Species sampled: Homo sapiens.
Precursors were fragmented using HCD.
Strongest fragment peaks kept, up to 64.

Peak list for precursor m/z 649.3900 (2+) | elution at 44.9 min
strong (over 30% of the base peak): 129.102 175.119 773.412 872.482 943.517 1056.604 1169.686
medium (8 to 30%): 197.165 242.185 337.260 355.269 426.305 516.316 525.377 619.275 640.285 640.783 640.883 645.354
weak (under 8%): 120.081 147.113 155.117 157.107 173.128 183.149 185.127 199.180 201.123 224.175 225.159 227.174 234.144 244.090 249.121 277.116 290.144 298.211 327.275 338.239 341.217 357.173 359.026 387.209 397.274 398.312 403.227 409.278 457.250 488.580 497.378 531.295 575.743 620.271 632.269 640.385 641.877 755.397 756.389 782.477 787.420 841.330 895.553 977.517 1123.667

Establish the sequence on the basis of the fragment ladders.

The 2+ precursor at m/z 649.3900 corresponds to a neutral mass of 1296.765 Da.

Series: y; read from: C-terminus; start: water plus a proton (19.018):
y1 175.119: +156.101 = R
y2 290.144: +115.025 = D
y3 403.227: +113.083 = L/I
y4 516.316: +113.089 = L/I
y5 645.354: +129.038 = E
y6 773.412: +128.058 = Q
y7 872.482: +99.070 = V
y8 943.517: +71.035 = A
y9 1056.604: +113.087 = L/I
y10 1169.686: +113.082 = L/I
Intact peptide (MH+) less the final y ion: 128.09 = K

From the N-terminus, the b series, with one proton (1.007) as its origin:
b2 242.185: +241.178 = tentatively K + L/I, order unknown
b3 355.269: +113.084 = L/I
b4 426.305: +71.036 = A
b5 525.377: +99.072 = V
b7 782.477: +257.100 = tentatively A + W, or C(+57.02) + P, or E + Q, order unknown
b8 895.553: +113.076 = L/I
b10 1123.667: +228.114 = tentatively D + L/I, or E + V, order unknown
Mass difference, last b ion to MH+ minus H2O: 156.10 = R

The assignment is KLLAVQELLDR, and calculation gives its mass as 1296.777 Da. The mass differences alone cannot distinguish L from I.

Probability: 0.90
Marked peaks:
y1-H2O: 157.107
y1: 175.119
internal LA: 185.127
internal LL-CO: 199.180
b2-H2O: 224.175
b2-NH3: 225.159
internal LL: 227.174
b2: 242.185
y2: 290.144
internal LLA: 298.211
a3: 327.275
b3-H2O: 337.260
b3-NH3: 338.239
b3: 355.269
internal VQE: 357.173
y6(2+): 387.209
a4: 398.312
y3: 403.227
b4-NH3: 409.278
b4: 426.305
a5: 497.378
y4: 516.316
b5: 525.377
p-H2O(2+): 640.385
p-NH3(2+): 640.883
y5: 645.354
y6-H2O: 755.397
y6-NH3: 756.389
y6: 773.412
b7: 782.477
y7: 872.482
b8: 895.553
y8: 943.517
y9: 1056.604
b10: 1123.667
y10: 1169.686